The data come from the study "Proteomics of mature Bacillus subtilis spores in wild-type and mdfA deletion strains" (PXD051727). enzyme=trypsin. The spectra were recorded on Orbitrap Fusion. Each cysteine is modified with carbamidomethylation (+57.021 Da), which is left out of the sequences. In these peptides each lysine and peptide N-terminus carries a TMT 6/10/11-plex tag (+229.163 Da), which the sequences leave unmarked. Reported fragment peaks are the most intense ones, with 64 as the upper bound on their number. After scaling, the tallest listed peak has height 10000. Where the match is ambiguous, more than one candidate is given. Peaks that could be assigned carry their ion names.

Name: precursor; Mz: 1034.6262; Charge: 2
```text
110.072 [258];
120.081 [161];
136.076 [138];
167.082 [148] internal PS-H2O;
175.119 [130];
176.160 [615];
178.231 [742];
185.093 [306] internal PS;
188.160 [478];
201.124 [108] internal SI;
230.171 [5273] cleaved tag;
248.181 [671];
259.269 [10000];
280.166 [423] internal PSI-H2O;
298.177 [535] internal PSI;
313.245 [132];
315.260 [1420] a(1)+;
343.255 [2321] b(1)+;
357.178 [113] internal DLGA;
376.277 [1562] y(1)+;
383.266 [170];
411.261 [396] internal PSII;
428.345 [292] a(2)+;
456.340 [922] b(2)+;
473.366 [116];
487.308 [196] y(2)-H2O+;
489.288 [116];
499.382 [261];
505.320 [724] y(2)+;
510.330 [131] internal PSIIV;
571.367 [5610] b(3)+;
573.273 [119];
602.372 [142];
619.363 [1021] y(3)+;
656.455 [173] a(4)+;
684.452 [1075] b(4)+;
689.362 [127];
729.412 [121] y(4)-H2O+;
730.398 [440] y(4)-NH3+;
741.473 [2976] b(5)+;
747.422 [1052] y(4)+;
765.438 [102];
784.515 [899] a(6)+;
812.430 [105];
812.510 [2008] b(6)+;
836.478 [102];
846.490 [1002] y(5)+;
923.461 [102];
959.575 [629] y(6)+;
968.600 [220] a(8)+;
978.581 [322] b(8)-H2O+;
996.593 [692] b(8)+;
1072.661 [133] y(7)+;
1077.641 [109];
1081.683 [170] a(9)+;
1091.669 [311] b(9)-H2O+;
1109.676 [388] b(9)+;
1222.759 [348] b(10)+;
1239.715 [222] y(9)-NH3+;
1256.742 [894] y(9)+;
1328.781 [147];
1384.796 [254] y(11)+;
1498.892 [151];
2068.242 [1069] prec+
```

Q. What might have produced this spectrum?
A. LLDLGAPSIIVQNEK
Estimated probability: 99%

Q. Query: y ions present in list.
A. y1, y2, y3, y4, y5, y6, y7, y9 and y11.

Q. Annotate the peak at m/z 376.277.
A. m/z 376.277: y(1)+, the last residue (K), charge 1+.